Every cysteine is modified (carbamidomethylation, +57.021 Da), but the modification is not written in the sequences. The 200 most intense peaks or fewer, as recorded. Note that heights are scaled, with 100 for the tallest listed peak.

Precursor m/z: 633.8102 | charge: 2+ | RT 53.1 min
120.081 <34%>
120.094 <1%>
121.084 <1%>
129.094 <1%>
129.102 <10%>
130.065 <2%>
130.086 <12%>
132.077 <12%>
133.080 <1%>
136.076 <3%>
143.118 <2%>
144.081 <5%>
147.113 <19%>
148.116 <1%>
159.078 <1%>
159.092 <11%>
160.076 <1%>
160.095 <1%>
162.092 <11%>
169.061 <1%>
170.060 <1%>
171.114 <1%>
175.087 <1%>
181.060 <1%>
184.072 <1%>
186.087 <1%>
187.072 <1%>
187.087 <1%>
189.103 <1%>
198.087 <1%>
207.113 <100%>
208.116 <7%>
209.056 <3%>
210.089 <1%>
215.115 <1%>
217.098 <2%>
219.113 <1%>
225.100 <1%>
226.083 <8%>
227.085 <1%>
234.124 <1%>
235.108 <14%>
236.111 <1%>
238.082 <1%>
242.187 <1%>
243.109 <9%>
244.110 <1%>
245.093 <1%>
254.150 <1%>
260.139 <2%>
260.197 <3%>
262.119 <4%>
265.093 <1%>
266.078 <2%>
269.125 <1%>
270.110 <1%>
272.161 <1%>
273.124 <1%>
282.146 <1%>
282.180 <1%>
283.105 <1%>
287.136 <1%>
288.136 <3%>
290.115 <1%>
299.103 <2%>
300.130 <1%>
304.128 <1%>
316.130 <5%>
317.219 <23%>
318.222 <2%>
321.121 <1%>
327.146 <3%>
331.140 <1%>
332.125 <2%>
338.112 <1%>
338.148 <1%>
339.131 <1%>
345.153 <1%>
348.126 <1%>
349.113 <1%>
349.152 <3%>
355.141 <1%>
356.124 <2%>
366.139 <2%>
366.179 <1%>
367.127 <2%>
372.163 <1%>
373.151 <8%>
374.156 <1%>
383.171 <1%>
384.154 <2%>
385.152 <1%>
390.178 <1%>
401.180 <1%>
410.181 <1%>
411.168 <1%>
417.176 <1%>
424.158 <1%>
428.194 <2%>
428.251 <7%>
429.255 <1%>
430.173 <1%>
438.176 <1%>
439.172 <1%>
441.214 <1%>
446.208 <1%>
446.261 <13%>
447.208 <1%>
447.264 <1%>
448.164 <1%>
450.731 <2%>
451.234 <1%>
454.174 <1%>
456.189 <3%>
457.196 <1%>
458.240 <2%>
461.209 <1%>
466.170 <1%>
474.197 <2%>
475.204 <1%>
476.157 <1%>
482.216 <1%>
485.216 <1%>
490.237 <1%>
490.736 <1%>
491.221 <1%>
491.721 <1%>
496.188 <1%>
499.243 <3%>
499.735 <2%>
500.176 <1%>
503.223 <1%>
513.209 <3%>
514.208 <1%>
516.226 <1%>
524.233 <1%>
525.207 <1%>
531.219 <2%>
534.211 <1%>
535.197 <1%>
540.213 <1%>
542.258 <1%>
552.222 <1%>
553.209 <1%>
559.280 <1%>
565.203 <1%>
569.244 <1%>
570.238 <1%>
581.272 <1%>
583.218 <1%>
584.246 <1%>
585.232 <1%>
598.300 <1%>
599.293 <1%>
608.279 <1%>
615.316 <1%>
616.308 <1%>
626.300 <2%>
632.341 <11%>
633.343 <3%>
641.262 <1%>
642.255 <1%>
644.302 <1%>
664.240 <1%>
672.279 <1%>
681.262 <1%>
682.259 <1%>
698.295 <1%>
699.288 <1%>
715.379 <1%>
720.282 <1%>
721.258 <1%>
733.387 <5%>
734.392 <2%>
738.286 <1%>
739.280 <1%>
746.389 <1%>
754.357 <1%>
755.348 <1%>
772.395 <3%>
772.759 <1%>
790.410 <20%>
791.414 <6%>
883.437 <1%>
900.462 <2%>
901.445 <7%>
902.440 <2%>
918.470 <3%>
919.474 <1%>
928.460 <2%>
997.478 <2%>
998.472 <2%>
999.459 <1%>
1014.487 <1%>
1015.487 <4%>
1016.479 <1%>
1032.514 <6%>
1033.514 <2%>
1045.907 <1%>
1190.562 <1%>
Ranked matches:
#1 SFNQGTWEGIK: 99%
Molecular formula: C57H83N15O18
Theoretical neutral mass: 1265.6041 Da
Explained intensity: 70%
Protein's organism: Treponema denticola
Observed mass: 1265.606 Da
Order not shown by the fragments: S1-F2, T6-W7
Explained peaks:
| m/z | ion |
|---|---|
| 207.113 | a(2) |
| 120.081 | imm. F |
| 317.219 | y(3) |
| 790.410 | y(7) |
| 147.113 | y(1) |
| 235.108 | b(2) |
| 446.261 | y(4) |
| 130.086 | y(1)-NH3 |
| 159.092 | imm. W |
| 129.102 | y(1)-H2O |
| 243.109 | internal NQ |
| 373.151 | internal WEG |
| 428.251 | y(4)-H2O |
| 208.116 | a(2) isotope |
| 901.445 | y(8)-NH3 |
| 791.414 | y(7) isotope |
| 1032.514 | y(9) |
| 733.387 | y(6) |
| 316.130 | internal WE |
| 1015.487 | y(9)-NH3 |
| 262.119 | internal FN |
| 772.395 | y(7)-H2O |
| 288.136 | internal TW |
| 349.152 | b(3) |
| 260.197 | y(2) |
| 918.470 | y(8) |
| 474.197 | internal GTWE |
| 1033.514 | y(9) isotope |
| 143.118 | internal GI-CO |
| 450.731 | y(8)-H2O²⁺ |
| 318.222 | y(3) isotope |
| 900.462 | y(8)-H2O |
| 332.125 | b(3)-NH3 |
| 217.098 | b(2)-H2O |
| 260.139 | internal TW-CO |
| 734.392 | y(6) isotope |
| 331.140 | b(3)-H2O |
| 121.084 | imm. F isotope |
| 300.130 | internal NQG |
| 236.111 | b(2) isotope |
| 187.072 | internal EG |
| 401.180 | internal NQGT |
| 447.264 | y(4) isotope |
| 269.125 | internal QGT-H2O |
| 417.176 | internal TWE |
| 715.379 | y(6)-H2O |
| 186.087 | internal QG |
| 919.474 | y(8) isotope |
| 390.178 | internal FNQ |
| 374.156 | internal WEG isotope |
| 244.110 | internal NQ isotope |
| 287.136 | internal QGT |
| 215.115 | internal NQ-CO |
| 234.124 | internal FN-CO |
| 169.061 | internal EG-H2O |
| 159.078 | internal GT |
| 242.187 | y(2)-H2O |
| 451.234 | y(8)-H2O²⁺ isotope |
| 171.114 | internal GI |
| 160.095 | imm. W isotope |
| 429.255 | y(4)-H2O isotope |
| 615.316 | y(5)-NH3 |
| 516.226 | b(5)-H2O |
| 355.141 | internal WEG-H2O |
| 148.116 | y(1) isotope |
| 475.204 | internal GTWE isotope |

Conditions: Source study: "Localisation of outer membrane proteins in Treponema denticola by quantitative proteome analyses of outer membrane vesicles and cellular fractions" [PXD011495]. Sample species: Treponema denticola ATCC 35405. Sample conditions: strain: ATCC 35405. Cleaved with trypsin. Instrument: Q Exactive, HCD.